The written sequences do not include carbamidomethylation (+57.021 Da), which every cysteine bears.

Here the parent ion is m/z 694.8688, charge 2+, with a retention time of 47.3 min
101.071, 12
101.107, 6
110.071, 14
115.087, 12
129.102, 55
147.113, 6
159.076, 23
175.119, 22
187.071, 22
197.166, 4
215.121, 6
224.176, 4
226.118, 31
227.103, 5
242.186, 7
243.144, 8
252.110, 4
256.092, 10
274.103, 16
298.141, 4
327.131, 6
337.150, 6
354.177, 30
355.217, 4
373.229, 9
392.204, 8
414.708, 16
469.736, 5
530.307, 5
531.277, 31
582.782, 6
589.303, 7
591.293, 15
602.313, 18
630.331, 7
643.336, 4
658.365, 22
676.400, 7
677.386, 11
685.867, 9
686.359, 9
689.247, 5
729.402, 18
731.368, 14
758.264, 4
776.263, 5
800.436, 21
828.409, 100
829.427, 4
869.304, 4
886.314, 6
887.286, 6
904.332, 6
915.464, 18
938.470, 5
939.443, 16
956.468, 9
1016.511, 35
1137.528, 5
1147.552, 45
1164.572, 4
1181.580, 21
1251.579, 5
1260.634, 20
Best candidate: KLMTDAAGAAQGVR, 99%
PTMs: none; Molecular formula: C57H101N19O19S; Precursor error: -0.8 ppm; Explained intensity: 31%; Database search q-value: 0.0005; Termini: one end was not made by the enzyme; Order taken from the database: G8-A9, A10-V13
Peaks accounted for: y12 at 1147.552, y11 at 1016.511, y1 at 175.119, y7 at 658.365, y9 at 800.436, y13 at 1260.634, y10 at 915.464, y8 at 729.402, imm. Q at 101.071, p-H2O++ at 685.867, b3 at 373.229, p-NH3++ at 686.359, b5 at 589.303, b2 at 242.186, a1 at 101.107, y5 at 530.307, b3-H2O at 355.217, b2-H2O at 224.176

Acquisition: Digestion was done with trypsin. Fragmentation was carried out by HCD, with Orbitrap Exploris 480 as the instrument.